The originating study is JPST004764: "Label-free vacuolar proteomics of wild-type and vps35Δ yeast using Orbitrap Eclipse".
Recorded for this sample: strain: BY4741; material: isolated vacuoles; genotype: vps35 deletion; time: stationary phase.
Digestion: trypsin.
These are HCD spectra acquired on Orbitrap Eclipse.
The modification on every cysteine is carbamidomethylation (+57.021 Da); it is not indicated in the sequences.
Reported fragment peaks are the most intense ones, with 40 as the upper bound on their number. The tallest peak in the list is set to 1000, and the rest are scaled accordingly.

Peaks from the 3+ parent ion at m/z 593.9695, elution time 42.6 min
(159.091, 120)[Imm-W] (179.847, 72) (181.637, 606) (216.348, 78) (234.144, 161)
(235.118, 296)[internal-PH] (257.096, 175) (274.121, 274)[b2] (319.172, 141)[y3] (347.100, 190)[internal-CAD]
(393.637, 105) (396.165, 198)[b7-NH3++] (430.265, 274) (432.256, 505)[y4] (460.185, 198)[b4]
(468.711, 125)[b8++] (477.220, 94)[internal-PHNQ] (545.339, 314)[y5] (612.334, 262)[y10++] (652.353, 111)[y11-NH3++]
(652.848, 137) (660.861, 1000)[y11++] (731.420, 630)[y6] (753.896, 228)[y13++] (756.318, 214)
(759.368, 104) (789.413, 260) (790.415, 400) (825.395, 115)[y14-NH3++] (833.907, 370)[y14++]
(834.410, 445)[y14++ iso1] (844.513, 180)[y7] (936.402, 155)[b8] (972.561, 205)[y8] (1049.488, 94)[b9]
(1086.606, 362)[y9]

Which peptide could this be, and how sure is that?
1) LCADPHNQIWIISGR, probability 99%

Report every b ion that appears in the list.
b2, b4, b8 and b9.

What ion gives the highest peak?
Ion y11++ is the peak at m/z 660.861: the last 11 residues (PHNQIWIISGR), charge 2+.

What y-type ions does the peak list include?
y3, y4, y5, y6, y7, y8, y9, y10, y11, y13 and y14.